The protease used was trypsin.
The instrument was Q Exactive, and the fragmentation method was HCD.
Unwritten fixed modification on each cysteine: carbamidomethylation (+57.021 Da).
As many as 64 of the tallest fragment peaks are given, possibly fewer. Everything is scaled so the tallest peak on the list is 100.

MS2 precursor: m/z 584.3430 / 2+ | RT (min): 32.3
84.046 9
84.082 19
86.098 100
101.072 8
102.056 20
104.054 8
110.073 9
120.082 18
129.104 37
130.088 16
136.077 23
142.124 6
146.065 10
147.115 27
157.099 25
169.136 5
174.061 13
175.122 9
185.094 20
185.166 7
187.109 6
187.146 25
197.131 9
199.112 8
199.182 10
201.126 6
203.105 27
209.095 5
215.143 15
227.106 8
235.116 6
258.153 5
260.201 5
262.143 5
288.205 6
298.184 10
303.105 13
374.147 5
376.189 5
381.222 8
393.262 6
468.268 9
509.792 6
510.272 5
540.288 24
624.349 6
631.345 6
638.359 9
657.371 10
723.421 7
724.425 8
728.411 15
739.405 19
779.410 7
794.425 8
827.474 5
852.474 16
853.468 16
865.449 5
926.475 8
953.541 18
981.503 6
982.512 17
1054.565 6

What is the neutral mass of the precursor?
1166.671 Da, calculated as (m/z − 1.00728) × 2.

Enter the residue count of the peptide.
A total of 10 residues.

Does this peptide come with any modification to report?
None to report.

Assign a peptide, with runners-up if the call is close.
LTTLTSQYIK
How sure: 99%

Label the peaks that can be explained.
147.115,y1
260.201,y2
638.359,y5
739.405,y6
953.541,y8
215.143,b2
129.104,y1-H2O
130.088,y1-NH3
468.268,y8-H2O^2+
197.131,b2-H2O
298.184,b3-H2O
187.146,a2
84.046,imm Q-NH3
84.082,imm K-NH3
86.098,imm L/I
101.072,imm Q
136.077,imm Y

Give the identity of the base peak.
m/z 86.098 is imm L/I: the immonium ion of leucine or isoleucine.

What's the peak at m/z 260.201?
The ion observed at m/z 260.201 is y2. It represents the last 2 residues (IK), charge 1+.

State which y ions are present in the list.
y1, y2, y5, y6 and y8.

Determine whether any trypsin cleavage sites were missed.
No, none.